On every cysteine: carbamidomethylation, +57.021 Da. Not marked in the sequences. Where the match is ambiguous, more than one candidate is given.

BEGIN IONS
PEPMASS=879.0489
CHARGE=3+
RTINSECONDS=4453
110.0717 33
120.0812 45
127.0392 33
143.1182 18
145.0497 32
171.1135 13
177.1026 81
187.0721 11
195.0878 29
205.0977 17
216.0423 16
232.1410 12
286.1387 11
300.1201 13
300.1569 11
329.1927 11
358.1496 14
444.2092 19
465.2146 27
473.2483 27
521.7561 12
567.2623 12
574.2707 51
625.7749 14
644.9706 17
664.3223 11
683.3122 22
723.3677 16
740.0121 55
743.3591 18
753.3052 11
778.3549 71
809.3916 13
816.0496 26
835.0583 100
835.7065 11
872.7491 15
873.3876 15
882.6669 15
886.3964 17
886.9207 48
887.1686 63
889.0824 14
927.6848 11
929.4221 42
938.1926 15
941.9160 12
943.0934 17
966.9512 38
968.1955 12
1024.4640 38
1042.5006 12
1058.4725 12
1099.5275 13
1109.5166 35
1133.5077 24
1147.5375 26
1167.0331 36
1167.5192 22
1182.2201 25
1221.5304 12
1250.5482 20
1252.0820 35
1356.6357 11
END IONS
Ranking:
  HGYYMTPCILTNCRDDMTCVK - moderate, 65%
Measured neutral mass: 2634.125 Da
Fragment annotation: 1024.4640: y8, 110.0717: imm. H, 195.0878: b2, 873.3876: parent-NH3+++, 358.1496: b3, 941.9160: b15++, 753.3052: b6

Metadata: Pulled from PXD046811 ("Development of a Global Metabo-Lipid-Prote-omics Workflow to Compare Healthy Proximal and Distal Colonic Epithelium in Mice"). The biological material was derived from Mus musculus. Experimental condition: genotype: wild type; health: healthy. Proteolysis: trypsin. The mass spectrometer used was Q Exactive HF-X, with HCD as the fragmentation method.